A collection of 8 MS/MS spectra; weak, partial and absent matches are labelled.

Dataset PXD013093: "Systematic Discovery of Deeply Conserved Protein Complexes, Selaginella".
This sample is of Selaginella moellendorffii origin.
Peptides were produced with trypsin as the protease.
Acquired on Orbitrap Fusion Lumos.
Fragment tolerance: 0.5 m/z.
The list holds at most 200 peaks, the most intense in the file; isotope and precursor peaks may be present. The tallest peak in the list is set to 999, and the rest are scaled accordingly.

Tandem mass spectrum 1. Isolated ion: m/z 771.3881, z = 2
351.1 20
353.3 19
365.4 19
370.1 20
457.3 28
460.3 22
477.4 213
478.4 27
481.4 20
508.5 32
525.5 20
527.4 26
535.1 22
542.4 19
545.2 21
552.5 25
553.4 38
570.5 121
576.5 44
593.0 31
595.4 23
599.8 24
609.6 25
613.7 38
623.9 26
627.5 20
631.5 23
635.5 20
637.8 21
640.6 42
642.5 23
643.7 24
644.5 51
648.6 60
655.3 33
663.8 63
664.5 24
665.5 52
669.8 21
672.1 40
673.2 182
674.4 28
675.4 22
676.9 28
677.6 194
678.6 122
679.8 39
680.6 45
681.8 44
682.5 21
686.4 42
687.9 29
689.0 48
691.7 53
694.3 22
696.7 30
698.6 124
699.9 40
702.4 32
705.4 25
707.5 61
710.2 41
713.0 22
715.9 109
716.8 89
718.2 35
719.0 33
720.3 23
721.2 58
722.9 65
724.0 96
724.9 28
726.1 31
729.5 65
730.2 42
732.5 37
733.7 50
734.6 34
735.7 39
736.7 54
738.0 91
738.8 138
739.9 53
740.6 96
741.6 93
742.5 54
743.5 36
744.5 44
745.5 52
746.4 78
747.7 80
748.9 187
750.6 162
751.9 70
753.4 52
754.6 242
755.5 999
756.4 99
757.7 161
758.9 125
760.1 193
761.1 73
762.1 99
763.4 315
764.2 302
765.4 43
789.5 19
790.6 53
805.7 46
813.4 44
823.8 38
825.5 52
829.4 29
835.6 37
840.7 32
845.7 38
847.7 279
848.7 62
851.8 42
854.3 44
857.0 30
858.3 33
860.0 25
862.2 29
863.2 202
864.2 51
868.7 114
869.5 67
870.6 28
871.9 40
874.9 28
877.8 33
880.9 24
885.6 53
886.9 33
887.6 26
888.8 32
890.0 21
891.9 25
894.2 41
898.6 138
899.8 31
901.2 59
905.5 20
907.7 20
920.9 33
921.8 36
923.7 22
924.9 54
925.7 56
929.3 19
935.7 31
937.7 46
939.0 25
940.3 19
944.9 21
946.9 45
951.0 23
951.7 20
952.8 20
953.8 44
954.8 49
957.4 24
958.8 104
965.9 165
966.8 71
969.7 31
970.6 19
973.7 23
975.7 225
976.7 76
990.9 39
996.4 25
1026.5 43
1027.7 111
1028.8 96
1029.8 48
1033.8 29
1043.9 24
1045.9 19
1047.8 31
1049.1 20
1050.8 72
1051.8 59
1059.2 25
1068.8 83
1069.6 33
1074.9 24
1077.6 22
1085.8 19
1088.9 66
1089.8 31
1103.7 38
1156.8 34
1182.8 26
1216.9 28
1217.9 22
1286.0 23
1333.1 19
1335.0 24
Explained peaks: no ion series assigned
Candidate sequences: unassigned

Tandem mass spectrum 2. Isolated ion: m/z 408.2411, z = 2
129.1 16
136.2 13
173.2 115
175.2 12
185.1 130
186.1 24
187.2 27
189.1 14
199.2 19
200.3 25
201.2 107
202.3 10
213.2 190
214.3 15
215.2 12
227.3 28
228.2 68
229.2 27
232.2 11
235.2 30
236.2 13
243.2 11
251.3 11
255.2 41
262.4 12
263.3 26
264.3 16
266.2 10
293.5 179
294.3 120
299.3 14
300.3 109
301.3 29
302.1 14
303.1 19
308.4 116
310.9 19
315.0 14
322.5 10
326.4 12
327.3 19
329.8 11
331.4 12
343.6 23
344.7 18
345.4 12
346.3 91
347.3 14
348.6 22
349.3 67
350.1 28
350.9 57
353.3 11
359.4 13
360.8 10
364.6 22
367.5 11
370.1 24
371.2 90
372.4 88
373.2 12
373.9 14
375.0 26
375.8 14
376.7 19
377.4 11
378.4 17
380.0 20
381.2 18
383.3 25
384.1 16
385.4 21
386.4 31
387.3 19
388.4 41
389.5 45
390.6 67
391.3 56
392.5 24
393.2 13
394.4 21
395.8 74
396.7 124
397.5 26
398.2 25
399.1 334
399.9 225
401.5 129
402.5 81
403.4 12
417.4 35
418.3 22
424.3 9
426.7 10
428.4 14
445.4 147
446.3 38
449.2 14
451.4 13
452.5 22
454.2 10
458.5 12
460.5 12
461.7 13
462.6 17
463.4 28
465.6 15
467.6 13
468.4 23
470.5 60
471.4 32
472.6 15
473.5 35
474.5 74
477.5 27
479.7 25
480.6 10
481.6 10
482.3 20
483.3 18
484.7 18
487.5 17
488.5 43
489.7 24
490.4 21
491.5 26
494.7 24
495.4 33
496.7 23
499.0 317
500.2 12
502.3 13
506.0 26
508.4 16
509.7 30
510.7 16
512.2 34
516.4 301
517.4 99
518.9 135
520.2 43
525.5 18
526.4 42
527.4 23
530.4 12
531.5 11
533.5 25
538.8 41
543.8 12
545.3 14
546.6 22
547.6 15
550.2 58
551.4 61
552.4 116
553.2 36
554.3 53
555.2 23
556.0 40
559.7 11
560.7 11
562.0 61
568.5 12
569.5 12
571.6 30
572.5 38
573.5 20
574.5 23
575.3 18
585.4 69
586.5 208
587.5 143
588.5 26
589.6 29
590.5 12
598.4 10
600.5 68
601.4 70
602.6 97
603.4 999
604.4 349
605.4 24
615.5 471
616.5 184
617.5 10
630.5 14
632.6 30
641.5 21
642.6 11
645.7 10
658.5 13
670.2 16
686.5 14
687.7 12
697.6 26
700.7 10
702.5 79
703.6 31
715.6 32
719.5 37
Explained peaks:
173.2 a(2)+
201.2 b(2)+
300.3 b(3)+
308.4 y(6)++
346.3 y(3)+
371.2 b(4)+
399.1 p-H2O++
445.4 y(4)+
446.3 y(4)+ M+1
470.5 b(5)+
516.4 y(5)+
517.4 y(5)+ M+1
615.5 y(6)+
616.5 y(6)+ M+1
641.5 b(7)+
642.6 b(7)+ M+1
Candidate sequences:
1. SLVAVNGR: 25%

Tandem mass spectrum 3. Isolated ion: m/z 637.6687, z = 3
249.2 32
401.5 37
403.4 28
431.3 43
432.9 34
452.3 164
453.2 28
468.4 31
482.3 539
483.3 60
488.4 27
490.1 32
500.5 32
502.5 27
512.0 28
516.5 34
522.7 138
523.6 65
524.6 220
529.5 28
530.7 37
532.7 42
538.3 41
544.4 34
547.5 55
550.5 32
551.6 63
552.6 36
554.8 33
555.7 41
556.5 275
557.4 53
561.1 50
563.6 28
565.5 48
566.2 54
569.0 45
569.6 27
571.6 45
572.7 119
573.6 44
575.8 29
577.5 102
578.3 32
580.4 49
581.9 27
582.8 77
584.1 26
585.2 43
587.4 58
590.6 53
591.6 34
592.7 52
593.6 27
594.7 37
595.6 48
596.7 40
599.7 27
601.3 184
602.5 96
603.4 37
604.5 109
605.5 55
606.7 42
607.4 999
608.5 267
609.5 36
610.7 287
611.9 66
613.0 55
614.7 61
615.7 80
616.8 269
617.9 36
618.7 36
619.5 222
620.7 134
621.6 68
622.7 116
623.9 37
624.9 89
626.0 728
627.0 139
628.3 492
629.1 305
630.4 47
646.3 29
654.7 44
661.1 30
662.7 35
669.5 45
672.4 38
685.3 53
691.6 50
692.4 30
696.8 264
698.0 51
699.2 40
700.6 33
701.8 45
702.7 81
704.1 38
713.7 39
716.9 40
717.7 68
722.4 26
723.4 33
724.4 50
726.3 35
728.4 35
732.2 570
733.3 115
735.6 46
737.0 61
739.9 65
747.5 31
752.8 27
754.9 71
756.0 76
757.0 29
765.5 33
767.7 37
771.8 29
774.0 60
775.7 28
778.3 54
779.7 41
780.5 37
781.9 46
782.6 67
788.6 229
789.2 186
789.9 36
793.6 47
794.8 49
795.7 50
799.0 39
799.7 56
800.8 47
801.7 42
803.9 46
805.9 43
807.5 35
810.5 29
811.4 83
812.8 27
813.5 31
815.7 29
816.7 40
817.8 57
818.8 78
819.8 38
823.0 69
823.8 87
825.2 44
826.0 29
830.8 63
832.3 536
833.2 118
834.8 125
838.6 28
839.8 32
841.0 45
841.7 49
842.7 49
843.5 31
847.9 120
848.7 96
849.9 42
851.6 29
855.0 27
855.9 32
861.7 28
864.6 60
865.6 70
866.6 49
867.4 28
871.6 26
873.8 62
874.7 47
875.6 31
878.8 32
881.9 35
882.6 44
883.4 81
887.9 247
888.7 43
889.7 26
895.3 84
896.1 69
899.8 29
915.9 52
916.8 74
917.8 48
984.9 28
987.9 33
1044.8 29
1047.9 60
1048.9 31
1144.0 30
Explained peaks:
556.5 b(10)-H2O++ or y(4)+
572.7 y(9)++
696.8 y(11)++
732.2 y(12)++
788.6 y(13)++
832.3 y(14)++
Candidate sequences:
1. M[Oxidation]TSLATFPTYLLLHMR: 50%

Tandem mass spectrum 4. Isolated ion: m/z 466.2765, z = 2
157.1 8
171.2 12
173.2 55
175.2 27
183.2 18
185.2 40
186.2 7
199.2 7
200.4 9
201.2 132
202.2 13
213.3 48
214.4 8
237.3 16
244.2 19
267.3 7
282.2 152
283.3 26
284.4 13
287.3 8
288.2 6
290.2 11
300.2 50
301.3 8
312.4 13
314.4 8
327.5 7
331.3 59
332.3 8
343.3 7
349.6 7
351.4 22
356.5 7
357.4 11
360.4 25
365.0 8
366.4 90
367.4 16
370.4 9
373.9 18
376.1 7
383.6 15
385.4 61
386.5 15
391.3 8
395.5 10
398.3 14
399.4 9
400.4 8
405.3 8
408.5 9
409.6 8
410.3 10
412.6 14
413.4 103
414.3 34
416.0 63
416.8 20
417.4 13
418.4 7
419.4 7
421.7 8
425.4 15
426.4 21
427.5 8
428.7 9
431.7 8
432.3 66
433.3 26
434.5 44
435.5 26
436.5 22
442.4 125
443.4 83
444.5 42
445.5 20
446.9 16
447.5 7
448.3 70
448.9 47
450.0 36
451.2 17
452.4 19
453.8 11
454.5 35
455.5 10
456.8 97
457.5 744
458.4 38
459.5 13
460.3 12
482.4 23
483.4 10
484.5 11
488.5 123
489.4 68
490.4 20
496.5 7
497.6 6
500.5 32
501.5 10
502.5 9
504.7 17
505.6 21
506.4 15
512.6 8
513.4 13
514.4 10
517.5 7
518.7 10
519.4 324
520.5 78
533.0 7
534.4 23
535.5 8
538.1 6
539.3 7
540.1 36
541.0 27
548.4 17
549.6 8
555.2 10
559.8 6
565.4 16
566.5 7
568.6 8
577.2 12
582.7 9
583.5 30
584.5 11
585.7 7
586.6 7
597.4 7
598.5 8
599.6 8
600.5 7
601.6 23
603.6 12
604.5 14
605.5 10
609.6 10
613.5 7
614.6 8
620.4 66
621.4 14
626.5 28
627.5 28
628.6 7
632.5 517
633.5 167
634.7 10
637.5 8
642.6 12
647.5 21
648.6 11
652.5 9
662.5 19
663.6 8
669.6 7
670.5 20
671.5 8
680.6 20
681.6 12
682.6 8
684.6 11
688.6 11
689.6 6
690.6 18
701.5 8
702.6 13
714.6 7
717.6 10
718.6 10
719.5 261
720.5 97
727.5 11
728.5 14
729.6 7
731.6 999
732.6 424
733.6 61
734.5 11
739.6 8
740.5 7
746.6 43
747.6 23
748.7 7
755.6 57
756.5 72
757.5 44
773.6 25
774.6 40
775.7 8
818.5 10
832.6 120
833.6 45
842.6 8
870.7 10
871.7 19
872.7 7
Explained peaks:
173.2 a(2)+
201.2 b(2)+
282.2 b(3)-H2O+
300.2 b(3)+
331.3 y(3)+
366.4 y(7)++
385.4 a(4)+
413.4 b(4)+
432.3 y(4)+
433.3 y(4)+ M+1
457.5 p-H2O++
482.4 b(5)-H2O+
483.4 b(5)-H2O+ M+1
500.5 b(5)+
501.5 b(5)+ M+1
519.4 y(5)+
520.5 y(5)+ M+1
583.5 b(6)-H2O+
584.5 b(6)-H2O+ M+1
601.6 b(6)+
632.5 y(6)+
633.5 y(6)+ M+1
670.5 b(7)-H2O+
671.5 b(7)-H2O+ M+1
731.6 y(7)+
732.6 y(7)+ M+1
832.6 y(8)+
833.6 y(8)+ M+1
Candidate sequences:
1. VTVISTSPK: 95%
Backbone bonds with an ion: 6 of 8
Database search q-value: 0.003
Stretches of unproven order: S7-K9

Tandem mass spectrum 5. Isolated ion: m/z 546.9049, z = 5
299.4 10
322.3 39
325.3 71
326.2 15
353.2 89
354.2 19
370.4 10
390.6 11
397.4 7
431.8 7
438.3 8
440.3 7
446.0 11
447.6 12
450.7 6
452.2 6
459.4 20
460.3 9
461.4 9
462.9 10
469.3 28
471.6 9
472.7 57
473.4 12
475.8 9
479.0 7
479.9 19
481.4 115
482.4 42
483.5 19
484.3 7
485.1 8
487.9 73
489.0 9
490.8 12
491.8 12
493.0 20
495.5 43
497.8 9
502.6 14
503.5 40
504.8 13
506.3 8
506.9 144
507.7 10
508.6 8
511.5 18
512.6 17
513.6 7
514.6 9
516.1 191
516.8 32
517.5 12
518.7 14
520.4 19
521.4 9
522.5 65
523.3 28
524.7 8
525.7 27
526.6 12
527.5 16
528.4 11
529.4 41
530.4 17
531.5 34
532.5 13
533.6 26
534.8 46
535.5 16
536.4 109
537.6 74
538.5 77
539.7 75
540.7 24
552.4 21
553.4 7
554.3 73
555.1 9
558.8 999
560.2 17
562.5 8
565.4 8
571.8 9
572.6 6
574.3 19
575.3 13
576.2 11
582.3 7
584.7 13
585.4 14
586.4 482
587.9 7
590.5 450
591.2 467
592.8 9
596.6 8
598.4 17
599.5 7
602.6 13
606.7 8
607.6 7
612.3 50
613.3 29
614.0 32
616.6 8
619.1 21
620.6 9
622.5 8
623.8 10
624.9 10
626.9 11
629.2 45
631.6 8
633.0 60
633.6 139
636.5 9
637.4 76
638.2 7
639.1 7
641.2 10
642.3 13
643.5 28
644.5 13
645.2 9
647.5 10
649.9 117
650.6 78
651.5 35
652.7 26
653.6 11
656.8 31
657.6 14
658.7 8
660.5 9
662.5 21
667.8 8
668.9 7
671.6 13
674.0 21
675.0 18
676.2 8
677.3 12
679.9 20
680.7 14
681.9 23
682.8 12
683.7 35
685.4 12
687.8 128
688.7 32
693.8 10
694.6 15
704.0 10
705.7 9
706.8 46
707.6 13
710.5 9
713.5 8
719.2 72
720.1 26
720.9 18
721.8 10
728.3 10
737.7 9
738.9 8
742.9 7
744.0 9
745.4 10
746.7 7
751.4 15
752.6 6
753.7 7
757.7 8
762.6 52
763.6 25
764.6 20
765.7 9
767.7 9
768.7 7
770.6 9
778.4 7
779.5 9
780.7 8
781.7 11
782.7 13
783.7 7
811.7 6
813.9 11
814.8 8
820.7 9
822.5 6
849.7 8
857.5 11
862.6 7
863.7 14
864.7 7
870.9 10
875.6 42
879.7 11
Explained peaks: no ion series assigned
Candidate sequences: none found

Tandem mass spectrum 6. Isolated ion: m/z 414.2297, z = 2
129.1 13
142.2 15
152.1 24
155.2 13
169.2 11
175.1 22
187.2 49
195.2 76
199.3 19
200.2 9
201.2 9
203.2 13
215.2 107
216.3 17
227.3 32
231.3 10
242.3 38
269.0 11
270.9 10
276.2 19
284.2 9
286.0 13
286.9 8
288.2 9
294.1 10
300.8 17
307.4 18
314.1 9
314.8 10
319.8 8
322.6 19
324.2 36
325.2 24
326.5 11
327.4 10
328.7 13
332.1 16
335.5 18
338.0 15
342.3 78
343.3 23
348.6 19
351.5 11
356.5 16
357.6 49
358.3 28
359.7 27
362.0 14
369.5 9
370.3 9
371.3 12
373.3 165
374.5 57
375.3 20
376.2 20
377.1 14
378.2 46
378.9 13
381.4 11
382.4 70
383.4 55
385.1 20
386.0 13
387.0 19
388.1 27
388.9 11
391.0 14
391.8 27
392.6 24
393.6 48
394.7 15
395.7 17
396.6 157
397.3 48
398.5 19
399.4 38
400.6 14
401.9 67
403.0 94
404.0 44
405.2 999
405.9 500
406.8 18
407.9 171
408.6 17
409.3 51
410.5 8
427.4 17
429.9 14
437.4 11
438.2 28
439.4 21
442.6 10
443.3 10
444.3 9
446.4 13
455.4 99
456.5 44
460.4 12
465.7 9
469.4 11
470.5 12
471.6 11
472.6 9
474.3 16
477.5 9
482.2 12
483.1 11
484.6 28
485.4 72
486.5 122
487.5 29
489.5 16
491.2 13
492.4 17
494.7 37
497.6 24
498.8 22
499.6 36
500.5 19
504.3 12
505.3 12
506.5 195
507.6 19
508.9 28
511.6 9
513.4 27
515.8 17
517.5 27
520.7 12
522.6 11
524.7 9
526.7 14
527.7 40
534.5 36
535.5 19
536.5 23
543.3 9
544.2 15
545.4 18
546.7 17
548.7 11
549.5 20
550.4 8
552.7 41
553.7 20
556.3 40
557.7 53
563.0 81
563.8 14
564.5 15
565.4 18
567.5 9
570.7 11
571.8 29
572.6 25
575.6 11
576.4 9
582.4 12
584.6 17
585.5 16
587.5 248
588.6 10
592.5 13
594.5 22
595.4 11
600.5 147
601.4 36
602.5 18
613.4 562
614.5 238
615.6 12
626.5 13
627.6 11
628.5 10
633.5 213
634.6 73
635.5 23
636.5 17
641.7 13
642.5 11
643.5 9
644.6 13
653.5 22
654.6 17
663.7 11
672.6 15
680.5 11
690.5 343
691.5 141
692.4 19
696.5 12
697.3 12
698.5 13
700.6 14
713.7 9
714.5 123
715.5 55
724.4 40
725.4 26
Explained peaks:
195.2 b(2)+
324.2 b(3)-H2O+
342.3 b(3)+
373.3 y(3)+
374.5 y(3)+ M+1
405.2 p-H2O++
455.4 b(4)+
486.5 y(4)+
487.5 y(4)+ M+1
633.5 y(5)+
634.6 y(5)+ M+1
653.5 b(6)+
690.5 y(6)+
691.5 y(6)+ M+1
Candidate sequences:
1. HGFIPTR: 70%
2. HGFLTPR: 15%
Different peptides fit this precursor.

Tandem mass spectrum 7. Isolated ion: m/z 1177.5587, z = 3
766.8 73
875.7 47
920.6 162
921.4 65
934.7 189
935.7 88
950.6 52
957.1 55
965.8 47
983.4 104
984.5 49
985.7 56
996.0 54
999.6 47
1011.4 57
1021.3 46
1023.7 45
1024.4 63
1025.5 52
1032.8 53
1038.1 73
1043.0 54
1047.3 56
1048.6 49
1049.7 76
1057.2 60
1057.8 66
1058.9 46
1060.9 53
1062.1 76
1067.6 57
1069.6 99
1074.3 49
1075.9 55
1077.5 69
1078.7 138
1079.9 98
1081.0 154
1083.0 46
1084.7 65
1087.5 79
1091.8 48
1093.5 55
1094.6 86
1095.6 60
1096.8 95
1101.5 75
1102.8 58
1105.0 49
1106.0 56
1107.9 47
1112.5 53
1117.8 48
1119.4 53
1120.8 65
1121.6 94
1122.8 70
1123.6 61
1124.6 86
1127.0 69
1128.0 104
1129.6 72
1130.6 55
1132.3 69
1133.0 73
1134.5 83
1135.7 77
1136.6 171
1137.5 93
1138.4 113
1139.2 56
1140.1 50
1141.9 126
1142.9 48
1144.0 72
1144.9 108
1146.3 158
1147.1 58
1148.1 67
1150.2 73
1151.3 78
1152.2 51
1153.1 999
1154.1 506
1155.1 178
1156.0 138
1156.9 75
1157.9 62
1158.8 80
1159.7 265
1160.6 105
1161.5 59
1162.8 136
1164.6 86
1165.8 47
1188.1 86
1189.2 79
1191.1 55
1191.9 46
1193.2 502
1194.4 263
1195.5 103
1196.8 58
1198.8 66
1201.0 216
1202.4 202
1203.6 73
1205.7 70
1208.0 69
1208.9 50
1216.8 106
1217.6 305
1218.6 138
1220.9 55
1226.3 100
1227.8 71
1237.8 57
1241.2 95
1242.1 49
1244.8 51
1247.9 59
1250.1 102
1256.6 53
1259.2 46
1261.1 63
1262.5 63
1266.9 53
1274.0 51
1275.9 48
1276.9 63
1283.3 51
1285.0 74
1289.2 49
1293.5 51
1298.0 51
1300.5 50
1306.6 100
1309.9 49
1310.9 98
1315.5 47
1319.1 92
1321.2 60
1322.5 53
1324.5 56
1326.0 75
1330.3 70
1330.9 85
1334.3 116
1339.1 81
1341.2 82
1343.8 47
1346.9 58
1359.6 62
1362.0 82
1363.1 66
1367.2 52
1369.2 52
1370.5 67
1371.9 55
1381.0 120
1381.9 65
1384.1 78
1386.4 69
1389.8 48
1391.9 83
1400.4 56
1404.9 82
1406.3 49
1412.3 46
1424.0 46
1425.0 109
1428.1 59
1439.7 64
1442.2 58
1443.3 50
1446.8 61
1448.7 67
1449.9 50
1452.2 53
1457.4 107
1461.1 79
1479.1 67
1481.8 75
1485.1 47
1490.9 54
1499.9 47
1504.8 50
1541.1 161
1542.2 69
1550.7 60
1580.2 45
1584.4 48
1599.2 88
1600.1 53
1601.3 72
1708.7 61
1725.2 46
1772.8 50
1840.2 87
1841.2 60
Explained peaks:
920.6 b(17)++
934.7 y(7)+
935.7 y(7)+ M+1
985.7 b(9)+
1049.7 y(8)+
1136.6 y(9)+
1137.5 y(9)+ M+1
1162.8 b(21)++
1541.1 b(14)+ or b(28)-H2O++
1840.2 b(17)+
1841.2 b(17)+ M+1
Candidate sequences:
1. QLLDSADLEQQEAVLADLENQASDPAFWEER: 70%

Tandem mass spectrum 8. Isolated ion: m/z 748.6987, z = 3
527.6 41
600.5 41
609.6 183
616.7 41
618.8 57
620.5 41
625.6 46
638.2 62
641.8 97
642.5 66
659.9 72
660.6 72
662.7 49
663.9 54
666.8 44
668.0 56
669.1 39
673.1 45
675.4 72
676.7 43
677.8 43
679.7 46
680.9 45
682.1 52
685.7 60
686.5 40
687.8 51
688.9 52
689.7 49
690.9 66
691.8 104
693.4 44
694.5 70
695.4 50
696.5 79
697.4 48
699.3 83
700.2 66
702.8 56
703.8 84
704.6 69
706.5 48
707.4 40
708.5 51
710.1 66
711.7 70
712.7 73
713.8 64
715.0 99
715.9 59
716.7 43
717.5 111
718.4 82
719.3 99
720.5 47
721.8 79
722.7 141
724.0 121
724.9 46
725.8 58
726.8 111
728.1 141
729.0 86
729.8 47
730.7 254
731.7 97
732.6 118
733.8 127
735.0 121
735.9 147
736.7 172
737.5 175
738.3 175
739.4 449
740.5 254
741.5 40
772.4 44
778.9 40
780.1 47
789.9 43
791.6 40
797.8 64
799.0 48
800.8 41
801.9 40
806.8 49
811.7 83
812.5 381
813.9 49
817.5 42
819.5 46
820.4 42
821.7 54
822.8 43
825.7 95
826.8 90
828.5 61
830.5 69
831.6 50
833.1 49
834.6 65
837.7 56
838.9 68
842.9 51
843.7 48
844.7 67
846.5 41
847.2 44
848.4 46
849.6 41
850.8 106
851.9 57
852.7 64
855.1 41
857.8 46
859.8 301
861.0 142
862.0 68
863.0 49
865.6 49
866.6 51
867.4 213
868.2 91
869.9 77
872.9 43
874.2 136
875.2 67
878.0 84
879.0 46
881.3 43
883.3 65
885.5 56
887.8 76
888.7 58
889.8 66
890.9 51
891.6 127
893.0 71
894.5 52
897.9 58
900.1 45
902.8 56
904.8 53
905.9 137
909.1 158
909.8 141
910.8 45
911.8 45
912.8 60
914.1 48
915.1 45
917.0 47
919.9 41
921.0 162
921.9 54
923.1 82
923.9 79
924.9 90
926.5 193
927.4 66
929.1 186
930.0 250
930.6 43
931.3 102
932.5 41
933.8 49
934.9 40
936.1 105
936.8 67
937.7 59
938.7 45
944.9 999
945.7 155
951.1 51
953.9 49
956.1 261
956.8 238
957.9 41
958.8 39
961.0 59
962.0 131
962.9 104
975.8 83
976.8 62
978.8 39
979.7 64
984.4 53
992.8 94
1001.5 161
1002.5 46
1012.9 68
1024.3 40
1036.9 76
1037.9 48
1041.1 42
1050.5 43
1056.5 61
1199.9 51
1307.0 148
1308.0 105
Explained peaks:
859.8 y(15)++
909.1 y(16)++
926.5 y(8)+
927.4 y(8)+ M+1
944.9 y(17)++
Candidate sequences:
1. GDAIAVPHGTVNWWFNSGTSK: 65%